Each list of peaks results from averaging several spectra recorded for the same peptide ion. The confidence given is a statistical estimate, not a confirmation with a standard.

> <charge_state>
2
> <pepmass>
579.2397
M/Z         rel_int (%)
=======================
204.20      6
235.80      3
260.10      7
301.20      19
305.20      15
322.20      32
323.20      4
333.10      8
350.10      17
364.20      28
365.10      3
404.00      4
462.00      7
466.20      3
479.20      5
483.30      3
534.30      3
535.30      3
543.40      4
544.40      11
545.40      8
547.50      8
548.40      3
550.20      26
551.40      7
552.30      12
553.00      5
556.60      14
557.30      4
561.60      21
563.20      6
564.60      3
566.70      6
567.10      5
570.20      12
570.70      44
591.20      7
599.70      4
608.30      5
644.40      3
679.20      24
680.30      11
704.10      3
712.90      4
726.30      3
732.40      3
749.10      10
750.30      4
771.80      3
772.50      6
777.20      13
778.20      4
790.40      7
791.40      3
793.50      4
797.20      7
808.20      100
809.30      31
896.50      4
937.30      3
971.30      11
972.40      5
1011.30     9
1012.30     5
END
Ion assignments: 204.20 is y2, 364.20 is y3, 550.20 is y4, 679.20 is y5, 808.20 is y6, 971.30 is y7, 350.10 is b2, 479.20 is b3, 608.30 is b4, 1011.30 is b7, 333.10 is b2-NH3, 322.20 is a2, 570.20 is prec-H2O^2+, 365.10 is y3 isotope, 680.30 is y5 isotope, 809.30 is y6 isotope, 972.40 is y7 isotope, 1012.30 is b7 isotope
Candidate: WYEEWC[Carbamidomethyl]GK (very high, 99%)
Modified residues: carbamidomethylation on C6; Elemental formula: C54H68N12O15S; Organism: Schizosaccharomyces pombe

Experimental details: Organism(s): Schizosaccharomyces pombe. Fragmentation mode: CID. Expect fragment mass errors of up to 0.5 m/z.